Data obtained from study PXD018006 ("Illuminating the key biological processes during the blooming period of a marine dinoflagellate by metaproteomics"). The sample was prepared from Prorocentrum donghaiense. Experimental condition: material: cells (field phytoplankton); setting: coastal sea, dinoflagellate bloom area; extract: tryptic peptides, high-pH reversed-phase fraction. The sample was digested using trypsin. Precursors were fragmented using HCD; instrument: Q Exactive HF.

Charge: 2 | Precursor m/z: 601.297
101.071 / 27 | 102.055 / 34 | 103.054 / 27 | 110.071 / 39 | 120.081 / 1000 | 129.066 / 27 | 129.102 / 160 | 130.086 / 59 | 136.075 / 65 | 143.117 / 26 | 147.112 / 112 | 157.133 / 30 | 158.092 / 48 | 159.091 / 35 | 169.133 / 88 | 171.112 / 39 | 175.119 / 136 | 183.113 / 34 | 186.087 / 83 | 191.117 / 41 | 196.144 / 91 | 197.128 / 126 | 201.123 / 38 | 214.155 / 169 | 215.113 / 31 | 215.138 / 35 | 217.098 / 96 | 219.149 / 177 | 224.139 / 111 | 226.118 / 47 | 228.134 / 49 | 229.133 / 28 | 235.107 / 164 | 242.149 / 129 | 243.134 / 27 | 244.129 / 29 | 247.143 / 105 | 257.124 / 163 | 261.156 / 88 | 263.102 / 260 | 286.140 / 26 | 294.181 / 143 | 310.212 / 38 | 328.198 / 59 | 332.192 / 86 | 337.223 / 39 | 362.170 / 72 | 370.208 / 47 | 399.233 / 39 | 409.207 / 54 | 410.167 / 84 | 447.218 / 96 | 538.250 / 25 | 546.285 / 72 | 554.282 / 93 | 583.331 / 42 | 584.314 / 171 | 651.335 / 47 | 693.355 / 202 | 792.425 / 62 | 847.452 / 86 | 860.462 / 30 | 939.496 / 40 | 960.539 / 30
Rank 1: FDFVFVDANK, firm
Molecular formula: C58H80N12O16
Monoisotopic mass: 1200.5815 Da
Matched intensity: 53%
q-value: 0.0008
Precursor neutral mass: 1200.579 Da
Assigned peaks: y1 = 147.11 | y2 = 261.16 | y3 = 332.19 | y4 = 447.22 | y5 = 546.29 | y6 = 693.36 | y7 = 792.43 | y8 = 939.50 | b2 = 263.10 | b3 = 410.17 | y1-H2O = 129.10 | y1-NH3 = 130.09 | y2-NH3 = 244.13 | a2 = 235.11 | internal-AN-CO = 158.09 | internal-AN = 186.09 | internal-FV-CO = 219.15 | internal-FV = 247.14 | internal-VDA = 286.14 | internal-DFV = 362.17 | immonium F = 120.08